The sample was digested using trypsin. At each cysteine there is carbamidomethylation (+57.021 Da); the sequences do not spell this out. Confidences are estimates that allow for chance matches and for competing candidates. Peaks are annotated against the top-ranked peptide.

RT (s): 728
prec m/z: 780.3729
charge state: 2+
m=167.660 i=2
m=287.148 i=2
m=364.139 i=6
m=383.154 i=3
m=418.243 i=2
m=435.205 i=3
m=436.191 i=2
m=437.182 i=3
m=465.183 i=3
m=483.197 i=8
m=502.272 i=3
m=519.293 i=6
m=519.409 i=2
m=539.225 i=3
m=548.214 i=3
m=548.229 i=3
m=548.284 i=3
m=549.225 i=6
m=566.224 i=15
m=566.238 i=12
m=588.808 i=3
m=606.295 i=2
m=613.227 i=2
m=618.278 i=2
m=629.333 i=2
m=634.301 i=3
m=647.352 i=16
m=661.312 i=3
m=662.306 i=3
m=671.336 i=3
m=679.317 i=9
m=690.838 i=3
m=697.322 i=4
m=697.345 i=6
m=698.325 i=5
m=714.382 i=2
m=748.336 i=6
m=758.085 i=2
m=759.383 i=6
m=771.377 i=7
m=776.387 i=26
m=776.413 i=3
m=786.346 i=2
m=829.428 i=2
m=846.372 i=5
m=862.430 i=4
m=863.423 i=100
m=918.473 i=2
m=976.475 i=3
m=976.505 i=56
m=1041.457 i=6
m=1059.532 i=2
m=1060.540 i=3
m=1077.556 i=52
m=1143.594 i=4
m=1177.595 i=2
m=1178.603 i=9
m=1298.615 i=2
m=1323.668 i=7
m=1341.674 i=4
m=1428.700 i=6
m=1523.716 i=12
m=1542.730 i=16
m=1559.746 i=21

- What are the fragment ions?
  364.139 [b_3-H2O], 418.243 [y_4], 465.183 [b_4-H2O], 483.197 [b_4], 502.272 [y_5-NH3], 519.293 [y_5], 566.224 [b_5-H2O], 629.333 [y_6-H2O], 647.352 [y_6], 671.336 [y_12²⁺], 679.317 [b_6-H2O], 697.322 [b_6], 771.377 [precursor-H2O²⁺], 776.387 [y_7], 863.423 [y_8], 976.505 [y_9], 1041.457 [b_9], 1059.532 [y_10-H2O], 1060.540 [y_10-NH3], 1077.556 [y_10], 1178.603 [y_11], 1298.615 [b_12], 1323.668 [y_12-H2O], 1341.674 [y_12], 1428.700 [y_13], 1559.746 [precursor]

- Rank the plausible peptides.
  #1 MSYTTLSEQTGVSR, probability 0.99

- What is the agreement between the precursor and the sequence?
  By calculation the m/z is 780.3721, which means an error of +1.0 ppm.

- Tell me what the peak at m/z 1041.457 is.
  The peak at m/z 1041.457 belongs to b_9, i.e. the first 9 residues (MSYTTLSEQ), charge 1+.

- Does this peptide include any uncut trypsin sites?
  Zero.

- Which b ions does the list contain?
  b4, b6, b9 and b12.